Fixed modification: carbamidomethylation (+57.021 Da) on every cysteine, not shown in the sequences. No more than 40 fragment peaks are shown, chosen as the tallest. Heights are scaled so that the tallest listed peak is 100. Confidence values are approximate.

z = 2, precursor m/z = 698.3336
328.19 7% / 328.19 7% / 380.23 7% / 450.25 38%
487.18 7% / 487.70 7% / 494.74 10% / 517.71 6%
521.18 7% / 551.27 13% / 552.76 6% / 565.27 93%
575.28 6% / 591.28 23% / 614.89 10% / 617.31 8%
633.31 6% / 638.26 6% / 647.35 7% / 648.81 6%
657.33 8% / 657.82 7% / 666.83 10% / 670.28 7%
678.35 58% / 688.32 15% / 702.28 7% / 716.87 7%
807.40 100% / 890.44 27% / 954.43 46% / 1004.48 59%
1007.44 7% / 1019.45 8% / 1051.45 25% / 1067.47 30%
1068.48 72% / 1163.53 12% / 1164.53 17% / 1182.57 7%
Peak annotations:
mz,ion
450.25,y4
565.27,y5
678.35,y6
807.40,y7
954.43,y8
1068.48,y9
591.28,y10(2+)
328.19,b3
890.44,y8-CH4SO
1004.48,y9-CH4SO
1051.45,y9-NH3
1164.53,y10-NH3
Best hit: DVINM[+15.9949]ELDAGFR [high]
Modifications: oxidation on M5
Precursor mass error: +1.9 ppm
Bonds covered: 7 of 11
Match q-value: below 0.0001

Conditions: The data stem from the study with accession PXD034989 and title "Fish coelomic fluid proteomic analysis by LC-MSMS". enzyme=trypsin. The instrument was timsTOF Pro.